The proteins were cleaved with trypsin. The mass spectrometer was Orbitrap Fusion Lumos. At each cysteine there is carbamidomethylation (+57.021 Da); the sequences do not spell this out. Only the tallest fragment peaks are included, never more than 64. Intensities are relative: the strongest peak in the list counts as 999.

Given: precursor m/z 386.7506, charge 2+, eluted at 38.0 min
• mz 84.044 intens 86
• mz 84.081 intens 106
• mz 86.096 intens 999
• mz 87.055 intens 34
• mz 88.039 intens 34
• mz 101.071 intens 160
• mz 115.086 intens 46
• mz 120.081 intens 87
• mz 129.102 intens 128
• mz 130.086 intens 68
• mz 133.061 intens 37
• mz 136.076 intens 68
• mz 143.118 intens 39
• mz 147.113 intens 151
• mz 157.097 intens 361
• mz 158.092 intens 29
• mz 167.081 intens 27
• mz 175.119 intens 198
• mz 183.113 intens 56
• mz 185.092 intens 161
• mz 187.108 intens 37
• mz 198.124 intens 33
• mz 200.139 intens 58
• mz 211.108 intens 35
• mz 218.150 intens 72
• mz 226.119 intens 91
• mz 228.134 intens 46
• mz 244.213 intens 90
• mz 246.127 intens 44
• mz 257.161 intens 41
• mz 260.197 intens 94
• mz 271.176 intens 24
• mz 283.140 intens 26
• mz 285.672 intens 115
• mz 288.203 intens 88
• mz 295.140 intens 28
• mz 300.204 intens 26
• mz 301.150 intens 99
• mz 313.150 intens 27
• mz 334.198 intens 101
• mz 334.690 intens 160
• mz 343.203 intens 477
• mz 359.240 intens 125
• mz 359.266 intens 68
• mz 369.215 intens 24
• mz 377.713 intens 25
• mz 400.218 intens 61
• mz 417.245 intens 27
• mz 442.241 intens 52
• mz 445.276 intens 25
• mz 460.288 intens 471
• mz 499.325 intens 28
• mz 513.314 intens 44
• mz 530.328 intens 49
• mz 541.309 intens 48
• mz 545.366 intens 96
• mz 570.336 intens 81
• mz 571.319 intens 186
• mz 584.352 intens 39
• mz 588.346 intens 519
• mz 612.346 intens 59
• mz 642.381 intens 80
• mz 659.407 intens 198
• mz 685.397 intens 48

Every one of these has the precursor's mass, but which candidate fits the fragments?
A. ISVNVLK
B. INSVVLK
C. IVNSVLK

Answer: B (INSVVLK).

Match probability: 98%
Annotated peaks:
Imm-L/I: 86.096
y6: 659.407
y1: 147.113
y1-H2O: 129.102
Imm-K-NH3: 84.081
int. NSV: 301.150
y5: 545.366
y2: 260.197
y6-NH3: 642.381
y3: 359.266
y1-NH3: 130.086
int. NSVV: 400.218
a2: 200.139
b2: 228.134
b2-NH3: 211.108
Imm-N: 87.055
int. NSV-H2O: 283.140
Looks chimeric with: IRDGVAVNIAK [z=3] - y2 218.150, b4 442.241, y4 445.276, b5 541.309, b6 612.346